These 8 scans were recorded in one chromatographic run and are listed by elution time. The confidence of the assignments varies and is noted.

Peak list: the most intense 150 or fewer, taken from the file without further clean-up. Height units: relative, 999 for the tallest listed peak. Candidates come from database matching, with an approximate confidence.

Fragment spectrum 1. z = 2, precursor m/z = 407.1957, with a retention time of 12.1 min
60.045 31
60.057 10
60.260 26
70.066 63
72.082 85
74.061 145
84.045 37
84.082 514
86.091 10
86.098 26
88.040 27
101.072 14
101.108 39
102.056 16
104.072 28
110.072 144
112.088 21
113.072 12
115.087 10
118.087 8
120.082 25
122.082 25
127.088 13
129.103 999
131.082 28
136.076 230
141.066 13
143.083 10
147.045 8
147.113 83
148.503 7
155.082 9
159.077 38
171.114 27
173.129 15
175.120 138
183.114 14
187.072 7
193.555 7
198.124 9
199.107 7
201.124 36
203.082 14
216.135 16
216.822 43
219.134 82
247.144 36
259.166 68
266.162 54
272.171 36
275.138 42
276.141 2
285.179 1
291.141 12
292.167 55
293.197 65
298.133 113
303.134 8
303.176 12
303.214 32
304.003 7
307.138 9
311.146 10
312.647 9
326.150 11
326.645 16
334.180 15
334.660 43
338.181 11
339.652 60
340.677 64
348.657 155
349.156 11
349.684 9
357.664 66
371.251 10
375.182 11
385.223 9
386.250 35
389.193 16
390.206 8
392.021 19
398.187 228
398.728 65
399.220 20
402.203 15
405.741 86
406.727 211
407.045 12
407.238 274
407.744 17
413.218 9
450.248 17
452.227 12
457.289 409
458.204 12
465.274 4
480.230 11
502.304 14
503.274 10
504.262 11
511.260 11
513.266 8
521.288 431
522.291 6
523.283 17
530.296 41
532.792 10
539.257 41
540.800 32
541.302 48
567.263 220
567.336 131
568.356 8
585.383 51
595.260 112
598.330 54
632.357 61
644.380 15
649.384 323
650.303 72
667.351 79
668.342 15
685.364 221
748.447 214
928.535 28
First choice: no peptide assigned

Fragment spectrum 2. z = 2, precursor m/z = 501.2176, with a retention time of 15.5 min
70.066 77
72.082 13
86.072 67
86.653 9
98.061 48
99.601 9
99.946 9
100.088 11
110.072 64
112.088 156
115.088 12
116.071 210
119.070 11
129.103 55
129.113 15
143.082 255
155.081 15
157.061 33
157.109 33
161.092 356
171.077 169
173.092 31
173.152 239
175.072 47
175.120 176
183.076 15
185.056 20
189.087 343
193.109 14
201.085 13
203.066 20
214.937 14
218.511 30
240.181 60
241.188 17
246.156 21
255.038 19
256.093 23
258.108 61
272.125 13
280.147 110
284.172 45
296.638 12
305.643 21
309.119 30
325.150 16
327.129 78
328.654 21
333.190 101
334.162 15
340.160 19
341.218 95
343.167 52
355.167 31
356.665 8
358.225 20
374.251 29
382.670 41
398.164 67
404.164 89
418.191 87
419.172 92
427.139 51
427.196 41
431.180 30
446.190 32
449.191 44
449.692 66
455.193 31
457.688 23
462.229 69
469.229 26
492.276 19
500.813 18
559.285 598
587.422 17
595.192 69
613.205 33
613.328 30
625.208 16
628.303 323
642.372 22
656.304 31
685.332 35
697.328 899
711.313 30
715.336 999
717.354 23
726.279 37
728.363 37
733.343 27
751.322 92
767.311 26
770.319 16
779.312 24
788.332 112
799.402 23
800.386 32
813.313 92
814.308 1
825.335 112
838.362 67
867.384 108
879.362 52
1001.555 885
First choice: unknown

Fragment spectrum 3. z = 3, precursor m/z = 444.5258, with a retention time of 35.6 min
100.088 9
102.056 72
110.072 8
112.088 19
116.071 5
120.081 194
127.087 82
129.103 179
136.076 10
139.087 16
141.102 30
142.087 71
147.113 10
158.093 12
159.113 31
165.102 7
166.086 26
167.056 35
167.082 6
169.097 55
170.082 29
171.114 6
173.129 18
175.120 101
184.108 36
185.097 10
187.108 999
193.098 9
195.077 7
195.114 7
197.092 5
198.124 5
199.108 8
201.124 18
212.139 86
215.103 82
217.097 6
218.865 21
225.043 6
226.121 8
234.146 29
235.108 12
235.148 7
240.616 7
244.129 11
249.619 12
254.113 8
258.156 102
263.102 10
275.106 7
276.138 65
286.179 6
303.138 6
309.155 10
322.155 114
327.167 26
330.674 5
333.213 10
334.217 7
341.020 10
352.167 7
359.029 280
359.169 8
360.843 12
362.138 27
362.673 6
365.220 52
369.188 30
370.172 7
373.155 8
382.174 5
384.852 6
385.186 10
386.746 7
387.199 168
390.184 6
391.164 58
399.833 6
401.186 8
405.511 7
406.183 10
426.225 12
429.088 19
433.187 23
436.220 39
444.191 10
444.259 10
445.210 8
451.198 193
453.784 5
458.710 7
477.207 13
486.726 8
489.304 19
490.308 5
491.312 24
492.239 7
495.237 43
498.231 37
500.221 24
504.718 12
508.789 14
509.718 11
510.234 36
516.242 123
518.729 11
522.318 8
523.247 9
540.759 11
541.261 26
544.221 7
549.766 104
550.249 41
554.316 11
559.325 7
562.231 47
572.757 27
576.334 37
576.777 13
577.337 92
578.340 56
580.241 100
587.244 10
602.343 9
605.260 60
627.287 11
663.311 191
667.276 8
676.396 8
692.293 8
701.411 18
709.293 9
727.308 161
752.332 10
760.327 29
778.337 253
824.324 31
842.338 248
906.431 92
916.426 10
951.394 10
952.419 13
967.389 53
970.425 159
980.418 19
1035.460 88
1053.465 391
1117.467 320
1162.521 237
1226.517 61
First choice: not identified

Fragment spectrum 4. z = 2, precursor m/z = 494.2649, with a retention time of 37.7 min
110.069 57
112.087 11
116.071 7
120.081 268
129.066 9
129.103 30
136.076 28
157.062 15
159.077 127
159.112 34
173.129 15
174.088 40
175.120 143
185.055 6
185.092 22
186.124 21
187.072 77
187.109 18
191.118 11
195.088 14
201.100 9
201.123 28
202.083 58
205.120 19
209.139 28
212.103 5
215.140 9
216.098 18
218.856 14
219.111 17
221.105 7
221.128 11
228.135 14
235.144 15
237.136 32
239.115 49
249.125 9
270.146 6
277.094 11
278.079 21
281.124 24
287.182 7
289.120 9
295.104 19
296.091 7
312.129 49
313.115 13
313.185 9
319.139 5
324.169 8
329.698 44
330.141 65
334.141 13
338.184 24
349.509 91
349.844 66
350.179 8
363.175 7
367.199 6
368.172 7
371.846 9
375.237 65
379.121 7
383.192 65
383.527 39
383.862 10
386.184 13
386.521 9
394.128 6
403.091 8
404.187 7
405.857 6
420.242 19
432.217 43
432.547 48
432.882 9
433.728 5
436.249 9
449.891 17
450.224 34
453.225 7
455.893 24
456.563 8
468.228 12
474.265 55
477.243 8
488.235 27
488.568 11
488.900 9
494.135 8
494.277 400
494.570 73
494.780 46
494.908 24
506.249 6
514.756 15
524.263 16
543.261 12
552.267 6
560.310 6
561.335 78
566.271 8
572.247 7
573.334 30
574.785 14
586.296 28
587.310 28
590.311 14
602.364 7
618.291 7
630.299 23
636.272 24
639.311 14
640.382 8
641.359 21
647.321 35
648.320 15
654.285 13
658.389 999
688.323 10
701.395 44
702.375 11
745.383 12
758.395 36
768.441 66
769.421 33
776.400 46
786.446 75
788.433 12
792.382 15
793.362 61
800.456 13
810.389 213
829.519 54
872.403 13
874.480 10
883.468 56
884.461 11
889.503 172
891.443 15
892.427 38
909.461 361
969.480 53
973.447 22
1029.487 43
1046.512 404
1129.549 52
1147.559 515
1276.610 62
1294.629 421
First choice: NSQPSVSLR (0.75); or anything else (0.25)
Marked peaks:
112.087,R-NH3 immonium
174.088,a2
175.120,y1
185.055,b2-NH3
202.083,b2
312.129,b3-H2O
313.115,b3-NH3
329.698,y6 2+
330.141,b3
375.237,y3
561.335,y5
640.382,y6-H2O
641.359,y6-NH3
658.389,y6
768.441,y7-H2O
769.421,y7-NH3
786.446,y7

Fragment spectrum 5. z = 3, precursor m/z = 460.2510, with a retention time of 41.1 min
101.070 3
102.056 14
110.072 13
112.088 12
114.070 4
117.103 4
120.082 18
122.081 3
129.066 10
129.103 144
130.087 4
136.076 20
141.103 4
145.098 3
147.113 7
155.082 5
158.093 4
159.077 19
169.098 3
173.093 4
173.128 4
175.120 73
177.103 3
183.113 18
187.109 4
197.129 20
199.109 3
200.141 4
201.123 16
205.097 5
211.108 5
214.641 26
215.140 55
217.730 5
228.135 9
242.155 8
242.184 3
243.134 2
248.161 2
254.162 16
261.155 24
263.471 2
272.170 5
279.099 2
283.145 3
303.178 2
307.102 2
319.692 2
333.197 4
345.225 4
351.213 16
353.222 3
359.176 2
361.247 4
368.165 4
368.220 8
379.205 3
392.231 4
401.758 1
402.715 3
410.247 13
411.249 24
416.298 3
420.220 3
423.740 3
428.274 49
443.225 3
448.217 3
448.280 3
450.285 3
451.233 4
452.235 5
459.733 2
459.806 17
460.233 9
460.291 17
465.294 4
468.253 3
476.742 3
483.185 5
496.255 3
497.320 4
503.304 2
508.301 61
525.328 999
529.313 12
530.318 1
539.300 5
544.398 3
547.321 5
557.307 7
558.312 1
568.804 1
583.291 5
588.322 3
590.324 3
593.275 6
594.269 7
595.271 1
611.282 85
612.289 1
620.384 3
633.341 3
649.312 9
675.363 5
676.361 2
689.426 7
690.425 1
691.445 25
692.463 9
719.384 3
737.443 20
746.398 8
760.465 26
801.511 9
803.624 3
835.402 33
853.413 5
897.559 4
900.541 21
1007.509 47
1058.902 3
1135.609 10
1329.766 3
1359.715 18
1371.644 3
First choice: unidentified

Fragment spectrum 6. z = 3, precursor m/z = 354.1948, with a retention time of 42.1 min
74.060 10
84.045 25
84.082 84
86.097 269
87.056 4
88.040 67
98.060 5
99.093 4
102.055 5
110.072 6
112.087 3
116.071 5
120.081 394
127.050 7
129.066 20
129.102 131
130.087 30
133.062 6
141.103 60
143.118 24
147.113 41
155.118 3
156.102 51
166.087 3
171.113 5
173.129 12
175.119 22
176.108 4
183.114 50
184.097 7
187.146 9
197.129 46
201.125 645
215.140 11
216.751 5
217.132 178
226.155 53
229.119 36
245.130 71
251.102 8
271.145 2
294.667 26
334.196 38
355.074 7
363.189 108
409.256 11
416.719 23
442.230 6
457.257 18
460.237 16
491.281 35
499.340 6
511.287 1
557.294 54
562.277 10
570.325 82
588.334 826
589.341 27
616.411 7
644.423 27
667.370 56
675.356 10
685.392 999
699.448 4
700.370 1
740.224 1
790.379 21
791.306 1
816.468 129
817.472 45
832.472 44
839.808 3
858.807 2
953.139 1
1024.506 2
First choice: DIFPPKSEK (0.95)
Marked peaks:
74.060,y1 2+
84.045,E-H2O immonium
84.082,K-NH3 immonium
86.097,L/I immonium
88.040,a1
102.055,E immonium
120.081,F immonium
129.102,y1-H2O
130.087,y1-NH3
147.113,y1
201.125,a2
217.132,FP-CO internal
226.155,PK internal
229.119,b2
245.130,FP internal
294.667,y5 2+
334.196,y6-H2O 2+
363.189,y3
442.230,PKSE internal
491.281,y4
570.325,y5-H2O
588.334,y5
589.341,y5 iso1
667.370,y6-H2O
685.392,y6
832.472,y7

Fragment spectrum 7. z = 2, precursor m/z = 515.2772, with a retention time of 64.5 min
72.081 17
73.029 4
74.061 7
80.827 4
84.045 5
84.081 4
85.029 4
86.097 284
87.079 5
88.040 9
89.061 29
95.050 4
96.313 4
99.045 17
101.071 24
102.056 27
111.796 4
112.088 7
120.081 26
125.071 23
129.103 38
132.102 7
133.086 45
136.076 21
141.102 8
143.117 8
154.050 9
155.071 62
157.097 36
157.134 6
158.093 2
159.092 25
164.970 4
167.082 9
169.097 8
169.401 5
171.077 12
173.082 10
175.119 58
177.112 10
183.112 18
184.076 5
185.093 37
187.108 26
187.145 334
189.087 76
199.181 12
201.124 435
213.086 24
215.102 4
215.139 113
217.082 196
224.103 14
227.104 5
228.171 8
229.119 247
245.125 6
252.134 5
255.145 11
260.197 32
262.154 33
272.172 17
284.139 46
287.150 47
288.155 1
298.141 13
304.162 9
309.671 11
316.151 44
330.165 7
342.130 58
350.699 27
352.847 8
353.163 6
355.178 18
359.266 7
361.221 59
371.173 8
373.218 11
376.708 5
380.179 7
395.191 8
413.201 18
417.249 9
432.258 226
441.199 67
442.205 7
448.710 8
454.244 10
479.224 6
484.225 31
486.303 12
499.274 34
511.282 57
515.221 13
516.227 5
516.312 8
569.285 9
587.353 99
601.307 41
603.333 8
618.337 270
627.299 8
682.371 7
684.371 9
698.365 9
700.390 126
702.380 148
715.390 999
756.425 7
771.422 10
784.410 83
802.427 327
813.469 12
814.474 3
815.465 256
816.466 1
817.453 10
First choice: SEIPDEVKL (0.25); or anything else (0.75)
Marked peaks:
72.081,V immonium
84.045,E-H2O immonium
84.081,K-NH3 immonium
86.097,L/I immonium
88.040,D immonium
102.056,E immonium
132.102,y1
189.087,a2
217.082,b2
260.197,y2
330.165,b3
350.699,y6 2+
359.266,y3
603.333,y5
682.371,y6-H2O
700.390,y6
813.469,y7
814.474,y7 iso1
Probable second peptide in the scan: DLSPWAVSR/2 at m/z 515.77, with y1 175.119, b2 229.119, y2 262.154, b3 316.151, y3 361.221, b4 413.201, y4 432.258, y5 618.337, y6 715.390, y7 802.427

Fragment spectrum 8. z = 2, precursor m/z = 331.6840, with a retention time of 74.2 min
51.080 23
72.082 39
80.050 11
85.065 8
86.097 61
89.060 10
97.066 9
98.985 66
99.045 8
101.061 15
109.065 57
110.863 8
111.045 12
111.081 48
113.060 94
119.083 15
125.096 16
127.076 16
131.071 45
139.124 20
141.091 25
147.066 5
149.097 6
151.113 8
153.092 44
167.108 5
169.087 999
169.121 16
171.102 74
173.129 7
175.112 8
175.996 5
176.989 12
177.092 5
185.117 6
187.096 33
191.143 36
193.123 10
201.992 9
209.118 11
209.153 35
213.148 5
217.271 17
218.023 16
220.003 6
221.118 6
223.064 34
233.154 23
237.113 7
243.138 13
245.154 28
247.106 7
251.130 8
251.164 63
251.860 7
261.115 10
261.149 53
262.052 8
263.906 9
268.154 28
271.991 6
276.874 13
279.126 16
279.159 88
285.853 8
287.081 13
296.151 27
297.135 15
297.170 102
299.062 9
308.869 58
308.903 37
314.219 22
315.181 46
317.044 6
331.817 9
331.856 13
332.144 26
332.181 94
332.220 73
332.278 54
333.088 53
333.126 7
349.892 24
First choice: unidentified

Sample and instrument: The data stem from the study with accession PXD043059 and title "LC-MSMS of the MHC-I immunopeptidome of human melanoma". The origin of the sample is Homo sapiens. Sample details: extract: MHC class I immunoprecipitated peptides. Protease: none. The data come from orbitrap.